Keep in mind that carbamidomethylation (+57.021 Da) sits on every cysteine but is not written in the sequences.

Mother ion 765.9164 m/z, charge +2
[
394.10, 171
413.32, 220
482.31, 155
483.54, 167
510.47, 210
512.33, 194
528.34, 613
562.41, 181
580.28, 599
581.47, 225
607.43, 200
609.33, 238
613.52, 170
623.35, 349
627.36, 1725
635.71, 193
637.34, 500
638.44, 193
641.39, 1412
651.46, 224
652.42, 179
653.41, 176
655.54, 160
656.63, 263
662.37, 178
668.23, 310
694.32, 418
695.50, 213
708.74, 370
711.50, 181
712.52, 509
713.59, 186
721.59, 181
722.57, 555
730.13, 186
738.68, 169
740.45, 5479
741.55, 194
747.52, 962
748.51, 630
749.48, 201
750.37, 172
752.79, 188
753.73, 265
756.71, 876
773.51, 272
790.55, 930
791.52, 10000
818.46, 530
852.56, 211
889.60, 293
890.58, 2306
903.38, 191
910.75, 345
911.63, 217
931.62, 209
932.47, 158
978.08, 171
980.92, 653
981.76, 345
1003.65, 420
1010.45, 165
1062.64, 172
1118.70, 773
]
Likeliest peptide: ALDIDIVPPAQADGK[Label:13C(6)15N(2)] (0.45); alternatively AIDIDIVPPAQADGK[Label:13C(6)15N(2)] (0.45)
The sequence fits with Ile and with Leu.
Peak identities (top candidate): b4 413.32 | b5-H2O 510.47 | b5 528.34 | y6-NH3 580.28 | y6-NH3 13C 581.47 | b6-H2O 623.35 | b6 641.39 | a7 712.52 | b7-H2O 722.57 | b7 740.45 | b7 13C 741.55 | precursor-H2O^2 756.71 | y8-H2O 773.51 | y8 791.52 | y9 890.58 | y10 1003.65 | y11 1118.70

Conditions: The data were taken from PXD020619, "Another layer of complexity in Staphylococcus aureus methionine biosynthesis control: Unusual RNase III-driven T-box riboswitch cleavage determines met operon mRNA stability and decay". The biological material was derived from Staphylococcus aureus subsp. aureus str. Newman. Protein digestion was performed with trypsin. Note that fragmentation was by CID. Expect fragment mass errors of up to 0.5 m/z.